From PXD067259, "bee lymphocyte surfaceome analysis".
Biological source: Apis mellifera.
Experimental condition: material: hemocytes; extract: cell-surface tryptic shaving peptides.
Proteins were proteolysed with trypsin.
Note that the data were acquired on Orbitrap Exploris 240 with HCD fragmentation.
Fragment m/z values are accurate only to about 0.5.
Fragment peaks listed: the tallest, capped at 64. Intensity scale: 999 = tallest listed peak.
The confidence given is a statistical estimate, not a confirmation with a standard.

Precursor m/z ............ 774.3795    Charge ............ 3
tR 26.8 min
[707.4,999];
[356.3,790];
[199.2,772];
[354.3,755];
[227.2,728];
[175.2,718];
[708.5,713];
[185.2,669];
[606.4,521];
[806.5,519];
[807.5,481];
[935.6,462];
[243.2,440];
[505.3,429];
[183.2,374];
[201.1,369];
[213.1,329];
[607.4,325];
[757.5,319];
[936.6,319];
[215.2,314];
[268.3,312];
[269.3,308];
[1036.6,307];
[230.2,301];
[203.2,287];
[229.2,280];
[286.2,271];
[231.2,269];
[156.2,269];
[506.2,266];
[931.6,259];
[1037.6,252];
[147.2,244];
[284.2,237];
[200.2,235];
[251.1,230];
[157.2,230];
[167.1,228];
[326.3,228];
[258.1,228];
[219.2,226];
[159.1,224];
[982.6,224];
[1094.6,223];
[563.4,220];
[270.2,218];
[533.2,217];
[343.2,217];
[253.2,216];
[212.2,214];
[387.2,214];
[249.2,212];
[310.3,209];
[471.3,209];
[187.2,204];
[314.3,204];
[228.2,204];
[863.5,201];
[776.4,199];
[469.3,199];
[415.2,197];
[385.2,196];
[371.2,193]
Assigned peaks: 175.2 y1, 183.2 a2, 253.2 y4²⁺, 286.2 y2-NH3, 354.3 y6²⁺, 471.3 b4-NH3, 505.3 y4, 606.4 y5, 707.4 y6, 806.5 y7, 935.6 y8, 936.6 y8 M+1, 982.6 b8, 1036.6 y9, 1037.6 y9 M+1
Leading candidate: LPNYHDELTTTTEVTTTTQR (very likely, 90%)
Modified residues: none | Formula: C98H157N27O38 | Precursor error: -0.7 ppm | Matched intensity: 31% | Protein: Laminin subunit alpha (LOC412663, A0A7M7MR84) | Residues: 3264-3283